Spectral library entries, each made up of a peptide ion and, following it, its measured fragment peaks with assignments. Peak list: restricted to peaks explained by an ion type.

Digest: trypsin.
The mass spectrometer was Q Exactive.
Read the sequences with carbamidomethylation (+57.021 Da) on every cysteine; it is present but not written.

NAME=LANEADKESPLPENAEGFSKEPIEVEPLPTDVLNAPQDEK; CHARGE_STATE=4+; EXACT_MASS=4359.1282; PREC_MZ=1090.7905
"M/Z","I(rel)","Ion"
"102.056","0.04","Imm-E"
"129.103","0.13","y1-H2O"
"157.134","0.04","a2"
"171.113","0.09","internal PT-CO"
"183.150","0.40","internal PL-CO"
"186.088","0.07","internal AN"
"199.108","0.13","internal PT"
"211.144","0.14","internal PL"
"226.119","0.07","internal PQ"
"227.103","0.10","internal PE"
"244.093","0.07","internal NE"
"258.143","0.04","y2-H2O"
"276.156","0.11","y2"
"296.125","0.10","internal ESP-H2O"
"299.172","0.04","b3"
"314.135","0.41","internal ESP"
"340.187","0.14","internal LPE"
"341.148","0.28","internal PEN"
"391.183","0.09","y3"
"412.184","0.08","internal PENA"
"413.205","0.22","internal PTDV"
"470.188","0.04","internal PQDE"
"499.250","0.04","b5"
"519.241","0.04","y4"
"524.272","0.04","internal PLPTD"
"541.225","0.10","internal PENAE"
"568.297","0.07","internal PIEVE"
"598.278","0.05","y5-H2O"
"614.279","0.07","b6"
"616.295","1.00","y5"
"640.332","0.04","internal PTDVLN"
"687.332","0.34","y6"
"711.369","0.08","y13-H2O^2+"
"801.380","0.30","y7"
"853.403","0.04","b8-H2O"
"871.408","0.10","b8"
"914.456","0.38","y8"
"958.446","0.19","b9"
"1013.516","0.08","y9"
"1128.538","0.12","y10"
"1168.592","0.27","b11"
"1229.589","0.08","y11"
"1298.620","0.04","b24^2+"
"1326.660","0.81","y12"
"1536.766","0.16","y14"
"2257.041","0.38","b21"
$$$$
How sure: very strong

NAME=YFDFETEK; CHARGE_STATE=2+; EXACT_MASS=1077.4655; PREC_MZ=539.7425
"M/Z","I(rel)","Ion"
"120.082","0.46","Imm-F"
"129.103","0.12","y1-H2O"
"130.087","0.06","y1-NH3"
"136.076","1.00","Imm-Y"
"147.113","0.10","y1"
"203.103","0.05","internal ET-CO"
"213.088","0.03","internal ET-H2O"
"231.097","0.04","internal ET"
"235.108","0.12","internal FD-CO"
"258.146","0.06","y2-H2O"
"263.103","0.12","internal FD"
"276.156","0.04","y2"
"277.119","0.03","internal FE"
"283.145","0.20","a2"
"359.193","0.01","y3-H2O"
"377.204","0.12","y3"
"392.147","0.05","internal DFE"
"410.171","0.01","internal FDF"
"488.237","0.04","y4-H2O"
"506.249","0.03","y4"
"653.317","0.05","y5"
"750.336","0.01","y6-H2O"
"768.348","0.06","y6"
"915.412","0.06","y7"
$$$$
How sure: very strong

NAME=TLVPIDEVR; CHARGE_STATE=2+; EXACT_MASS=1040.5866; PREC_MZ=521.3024
"M/Z","I(rel)","Ion"
"175.120","0.12","y1"
"187.145","0.99","a2"
"197.129","0.09","b2-H2O"
"215.140","0.73","b2"
"274.189","0.15","y2"
"326.171","0.05","internal PID"
"403.232","0.12","y3"
"455.216","0.05","internal PIDE"
"518.260","0.13","y4"
"631.346","0.11","y5"
"711.371","0.04","y6-NH3"
"728.394","1.00","y6"
"827.462","0.10","y7"
$$$$
How sure: very strong

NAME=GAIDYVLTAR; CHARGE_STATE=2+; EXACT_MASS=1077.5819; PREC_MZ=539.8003
"M/Z","I(rel)","Ion"
"101.070","0.20","a2"
"112.087","0.04","Imm-R-NH3"
"129.066","0.15","b2"
"136.076","0.34","Imm-Y"
"145.097","0.02","internal TA-CO"
"173.092","0.04","internal TA"
"175.119","0.31","y1"
"185.165","0.02","internal VL-CO"
"197.129","0.06","internal LT-H2O"
"213.160","0.04","internal VL"
"215.140","0.03","internal LT"
"235.144","0.08","internal YV-CO"
"242.151","0.08","b3"
"246.157","0.09","y2"
"251.104","0.13","internal DY-CO"
"263.139","0.08","internal YV"
"279.098","0.18","internal DY"
"330.177","0.09","y3-NH3"
"347.203","0.13","y3"
"357.179","0.09","b4"
"378.168","0.12","internal DYV"
"443.261","0.05","y4-NH3"
"460.289","0.49","y4"
"491.256","0.04","internal IDYV"
"559.359","0.48","y5"
"722.421","0.79","y6"
"837.451","1.00","y7"
"950.536","0.05","y8"
$$$$
How sure: very strong

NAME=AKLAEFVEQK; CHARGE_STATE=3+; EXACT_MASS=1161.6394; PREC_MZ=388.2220
"M/Z","I(rel)","Ion"
"101.070","0.06","Imm-Q"
"120.081","1.00","Imm-F"
"129.103","0.53","y1-H2O"
"130.087","0.18","y1-NH3"
"147.113","0.25","y1"
"157.134","0.05","internal LA-CO"
"173.092","0.03","internal AE-CO"
"183.113","0.04","b2-NH3"
"185.129","0.07","internal LA"
"200.140","0.06","b2"
"201.088","0.03","internal AE"
"201.124","0.09","internal VE-CO"
"229.119","0.03","internal VE"
"240.098","0.03","internal EQ-H2O"
"249.122","0.04","internal EF-CO"
"257.161","0.08","y2-H2O"
"258.110","0.02","internal EQ"
"258.145","0.15","y2-NH3"
"275.172","0.07","y2"
"277.119","0.02","internal EF"
"295.213","0.03","b3-H2O"
"313.223","0.03","b3"
"314.172","0.03","internal LAE"
"386.205","0.27","y3-H2O"
"404.214","0.07","y3"
"503.285","0.09","y4"
"513.304","0.02","b5"
$$$$
How sure: very strong